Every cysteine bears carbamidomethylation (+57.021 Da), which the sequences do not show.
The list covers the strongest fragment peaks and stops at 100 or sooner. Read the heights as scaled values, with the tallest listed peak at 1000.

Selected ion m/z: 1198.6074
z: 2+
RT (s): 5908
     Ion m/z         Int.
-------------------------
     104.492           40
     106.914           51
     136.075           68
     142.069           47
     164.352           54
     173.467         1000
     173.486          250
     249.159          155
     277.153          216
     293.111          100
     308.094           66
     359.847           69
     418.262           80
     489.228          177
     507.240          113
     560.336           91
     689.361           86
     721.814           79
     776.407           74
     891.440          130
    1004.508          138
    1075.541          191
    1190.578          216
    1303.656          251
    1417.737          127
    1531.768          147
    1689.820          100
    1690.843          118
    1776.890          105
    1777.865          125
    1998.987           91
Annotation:
mz,ion
136.075,immonium Y
249.159,a2
277.153,b2
293.111,int YE
418.262,y4
489.228,b4-H2O
507.240,b4
560.336,y6
776.407,y8
891.440,y9
1004.508,y10
1075.541,y11
1190.578,y12
1303.656,y13
1531.768,y15
1689.820,b16-H2O
1776.890,y18
Candidate sequences: {"IYETLSGTDILDAIDSEAAGTLK": 0.99}
Modifications: none
Chemical formula: C104H170N24O40
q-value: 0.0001

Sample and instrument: The sample comes from Labeo rohita. Sample conditions: material: intestine tissue; treatment: vehicle (PBS injection); time: 48 hours post infection. The sample was digested using trypsin. Instrument: Orbitrap Fusion (fragmentation by HCD).